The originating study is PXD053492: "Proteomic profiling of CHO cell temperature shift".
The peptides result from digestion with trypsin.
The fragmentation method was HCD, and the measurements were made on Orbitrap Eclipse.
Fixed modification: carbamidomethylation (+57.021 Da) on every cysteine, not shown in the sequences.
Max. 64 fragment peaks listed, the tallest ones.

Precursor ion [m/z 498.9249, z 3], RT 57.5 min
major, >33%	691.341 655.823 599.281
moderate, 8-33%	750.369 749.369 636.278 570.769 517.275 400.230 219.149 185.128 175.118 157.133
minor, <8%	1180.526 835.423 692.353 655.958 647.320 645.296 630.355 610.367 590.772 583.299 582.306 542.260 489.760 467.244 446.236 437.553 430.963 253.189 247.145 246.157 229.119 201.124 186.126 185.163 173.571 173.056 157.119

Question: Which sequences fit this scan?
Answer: LALGGCANRPFYR (high, 99%)

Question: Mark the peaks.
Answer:
157.13: a2
175.12: y1
185.13: b2
437.55: y11+++
542.26: y8++
570.77: y9++
582.31: y4
590.77: y10-NH3++
599.28: y10++
655.82: y11++
691.34: y12++
835.42: y6-NH3
1180.53: y10-NH3